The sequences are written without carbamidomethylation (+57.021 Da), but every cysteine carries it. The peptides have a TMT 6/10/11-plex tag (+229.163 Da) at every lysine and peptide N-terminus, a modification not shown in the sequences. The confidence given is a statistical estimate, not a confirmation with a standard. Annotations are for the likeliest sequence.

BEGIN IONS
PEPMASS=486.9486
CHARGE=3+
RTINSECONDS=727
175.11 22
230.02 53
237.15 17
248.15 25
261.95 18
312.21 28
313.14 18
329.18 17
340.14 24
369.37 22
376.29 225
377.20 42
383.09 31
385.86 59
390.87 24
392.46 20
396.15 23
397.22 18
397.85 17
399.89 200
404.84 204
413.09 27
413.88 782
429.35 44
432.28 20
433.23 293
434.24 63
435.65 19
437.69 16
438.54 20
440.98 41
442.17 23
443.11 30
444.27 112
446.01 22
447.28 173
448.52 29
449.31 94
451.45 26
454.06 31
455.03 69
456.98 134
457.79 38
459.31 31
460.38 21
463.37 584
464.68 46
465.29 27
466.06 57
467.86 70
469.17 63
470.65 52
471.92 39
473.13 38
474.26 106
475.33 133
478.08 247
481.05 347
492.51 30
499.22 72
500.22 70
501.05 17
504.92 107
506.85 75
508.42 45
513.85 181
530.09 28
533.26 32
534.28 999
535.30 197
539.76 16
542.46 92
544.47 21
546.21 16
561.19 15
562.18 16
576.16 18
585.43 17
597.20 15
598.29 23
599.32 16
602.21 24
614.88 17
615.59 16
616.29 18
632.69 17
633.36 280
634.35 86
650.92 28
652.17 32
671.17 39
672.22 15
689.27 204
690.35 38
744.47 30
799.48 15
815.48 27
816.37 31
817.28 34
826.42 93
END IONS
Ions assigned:
mz,ion
376.29,y1
433.23,y2
534.28,y3
633.36,y4
444.27,b2
602.21,b4
689.27,b5
826.42,b6
413.88,b6(2+)
463.37,b7(2+)
513.85,b8(2+)
542.46,b9(2+)
404.84,b6-H2O(2+)
504.92,b8-H2O(2+)
481.05,precursor-H2O(3+)
377.20,y1 isotope
434.24,y2 isotope
535.30,y3 isotope
634.35,y4 isotope
690.35,b5 isotope
Proposed sequence: VDGTSHVTGK
Confidence in the match: confident, 99%
Mods: only the fixed ones
Chemical formula: C57[13C]8H109N15[15N]2O20
Calculated mass: 1457.8244 Da
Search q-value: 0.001
Taxon: Homo sapiens
Observed mass: 1457.824 Da
Order not fixed by the main ion series: V1-D2, G3-T4

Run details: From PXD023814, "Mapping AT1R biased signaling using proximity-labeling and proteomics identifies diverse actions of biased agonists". Sample source (organism): Homo sapiens. Sample conditions: material: cells (streptavidin-enriched proximity-labeled proteins); genotype: doxycycline-inducible AT1R-APEX overexpression; extract: biotin-streptavidin enrichment; method: TMT multiplexed labeling, Orbitrap. Digested with trypsin. Fragmentation technique: CID. MS2 resolution: low (0.5 m/z tolerance).